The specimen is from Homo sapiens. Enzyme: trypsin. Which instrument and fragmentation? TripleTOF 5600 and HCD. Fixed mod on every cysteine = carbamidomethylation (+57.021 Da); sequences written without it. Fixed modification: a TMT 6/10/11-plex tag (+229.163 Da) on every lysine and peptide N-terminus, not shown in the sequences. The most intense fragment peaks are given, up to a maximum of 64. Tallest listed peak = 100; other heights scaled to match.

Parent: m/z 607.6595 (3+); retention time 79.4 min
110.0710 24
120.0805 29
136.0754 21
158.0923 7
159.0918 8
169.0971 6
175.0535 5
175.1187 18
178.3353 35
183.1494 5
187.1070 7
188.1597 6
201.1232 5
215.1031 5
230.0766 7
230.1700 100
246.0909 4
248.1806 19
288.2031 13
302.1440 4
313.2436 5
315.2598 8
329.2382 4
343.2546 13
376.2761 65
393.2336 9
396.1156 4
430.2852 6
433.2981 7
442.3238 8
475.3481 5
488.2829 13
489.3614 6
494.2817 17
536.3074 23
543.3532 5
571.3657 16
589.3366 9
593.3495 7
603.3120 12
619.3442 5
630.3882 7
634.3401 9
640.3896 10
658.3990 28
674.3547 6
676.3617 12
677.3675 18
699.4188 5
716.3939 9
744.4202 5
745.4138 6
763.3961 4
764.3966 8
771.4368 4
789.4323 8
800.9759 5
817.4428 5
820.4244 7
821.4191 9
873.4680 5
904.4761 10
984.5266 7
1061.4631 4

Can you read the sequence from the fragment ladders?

Precursor (3+) at m/z 607.6595: neutral mass 1819.957 Da.

Start at 19.018 (water plus a proton) and follow the y series from the C-terminus:
y1 175.1187: +156.1009 = R
y2 288.2031: +113.0844 = L/I
y4 488.2829: +200.0798 = a gap consistent with A + E
y5 603.3120: +115.0291 = D
y6 716.3939: +113.0819 = L/I
y7 817.4428: +101.0489 = T
y8 904.4761: +87.0333 = S
Taking the last y ion from MH+ leaves 916.49 = residues not identified by this step

b ions, from the N-terminus, starting at a proton (1.007):
b1 343.2546: +342.2473 = L/I with the terminal +229.16
b2 442.3238: +99.0692 = V
b3 571.3657: +129.0419 = E
b4 658.3990: +87.0333 = S
b5 789.4323: +131.0333 = M

From b 789.4323, y 904.4761 and the neutral mass: 128.06 = Q

Sequence with mass gaps: LVESMQSTLD<gap 200.0798>LR. Any L could be I.

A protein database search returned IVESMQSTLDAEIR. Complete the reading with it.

200.0798 = AE (calculated 200.080)
Calculated mass 1819.955 Da; observed 1819.957 Da.

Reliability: 98%
Peak assignments:
158.0923 → y1-NH3
175.1187 → y1
230.1700 → whole tag
288.2031 → y2
315.2598 → a1
343.2546 → b1
442.3238 → b2
488.2829 → y4
571.3657 → b3
603.3120 → y5
640.3896 → b4-H2O
658.3990 → b4
716.3939 → y6
789.4323 → b5
817.4428 → y7
904.4761 → y8